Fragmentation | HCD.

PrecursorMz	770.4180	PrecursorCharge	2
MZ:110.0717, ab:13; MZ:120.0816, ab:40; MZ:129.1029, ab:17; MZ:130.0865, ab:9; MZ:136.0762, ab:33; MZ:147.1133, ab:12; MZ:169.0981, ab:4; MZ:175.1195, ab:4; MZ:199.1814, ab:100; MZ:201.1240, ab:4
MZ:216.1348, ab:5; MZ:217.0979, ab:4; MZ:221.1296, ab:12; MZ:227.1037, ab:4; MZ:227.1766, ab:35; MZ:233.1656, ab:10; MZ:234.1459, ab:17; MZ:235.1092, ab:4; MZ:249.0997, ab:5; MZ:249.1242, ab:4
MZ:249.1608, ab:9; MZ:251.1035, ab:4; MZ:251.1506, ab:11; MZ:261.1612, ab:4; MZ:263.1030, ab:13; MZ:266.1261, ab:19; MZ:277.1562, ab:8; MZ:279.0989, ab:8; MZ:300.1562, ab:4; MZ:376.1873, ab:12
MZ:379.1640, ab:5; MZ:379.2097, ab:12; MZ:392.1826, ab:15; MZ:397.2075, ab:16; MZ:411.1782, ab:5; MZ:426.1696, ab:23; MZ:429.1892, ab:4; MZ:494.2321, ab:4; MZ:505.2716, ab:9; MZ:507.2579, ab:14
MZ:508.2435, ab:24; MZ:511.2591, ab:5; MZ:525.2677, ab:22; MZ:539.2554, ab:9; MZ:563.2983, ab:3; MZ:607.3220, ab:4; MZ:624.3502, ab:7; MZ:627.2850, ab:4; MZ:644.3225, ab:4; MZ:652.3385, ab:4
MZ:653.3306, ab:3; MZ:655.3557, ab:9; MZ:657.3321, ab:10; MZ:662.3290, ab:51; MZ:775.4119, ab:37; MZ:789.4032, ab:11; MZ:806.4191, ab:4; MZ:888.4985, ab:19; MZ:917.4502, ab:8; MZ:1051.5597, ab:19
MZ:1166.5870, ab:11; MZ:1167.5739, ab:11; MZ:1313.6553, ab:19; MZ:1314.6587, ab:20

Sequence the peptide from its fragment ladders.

The precursor ion at m/z 770.4180 carries charge 2+, so its neutral mass is 1538.821 Da.

Starting from water plus a proton (19.018), the y series reads from the C-terminus:
y1 147.1133: +128.0955 = K
y2 234.1459: +87.0326 = S
y3 397.2075: +163.0616 = Y
y4 525.2677: +128.0602 = Q
y5 662.3290: +137.0613 = H
y6 775.4119: +113.0829 = L/I
y7 888.4985: +113.0866 = L/I
y8 1051.5597: +163.0612 = Y
y9 1166.5870: +115.0273 = D
y10 1313.6553: +147.0683 = F
MH+ - last y ion: 226.17 = a gap consistent with L/I + L/I

Reading from the N-terminal end, the b series starts at a proton (1.007):
b2 227.1766: +226.1693 = a gap consistent with L/I + L/I
b? 652.3385: +425.1619 = a gap that this step does not resolve

Sequence with mass gaps: [226.1693]FDYLLHQYSK. Read L as L or I.

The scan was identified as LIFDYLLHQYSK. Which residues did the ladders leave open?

226.1693: LI, 226.168 by calculation
Calculated mass 1538.813 Da; observed 1538.821 Da.

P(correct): 0.99
Matched peaks: 110.0717 = imm(H) | 120.0816 = imm(F) | 129.1029 = y1-H2O | 130.0865 = y1-NH3 | 136.0762 = imm(Y) | 147.1133 = y1 | 199.1814 = a2 | 216.1348 = y2-H2O | 227.1766 = b2 | 233.1656 = int. IF-CO | 234.1459 = y2 | 235.1092 = int. FD-CO | 249.1608 = int. YL-CO | 251.1035 = int. YS | 251.1506 = int. LH | 261.1612 = int. IF | 263.1030 = int. FD | 266.1261 = int. HQ | 277.1562 = int. YL | 279.0989 = int. DY | 376.1873 = int. IFD | 379.1640 = int. QYS | 379.2097 = int. LHQ | 392.1826 = int. DYL | 397.2075 = y3 | 426.1696 = int. FDY | 429.1892 = int. HQY | 507.2579 = y4-H2O | 508.2435 = y4-NH3 | 525.2677 = y4 | 539.2554 = int. IFDY | 644.3225 = y5-H2O | 652.3385 = b5 | 657.3321 = y10++ | 662.3290 = y5 | 775.4119 = y6 | 888.4985 = y7 | 1051.5597 = y8 | 1166.5870 = y9 | 1313.6553 = y10 | 1314.6587 = y10 iso1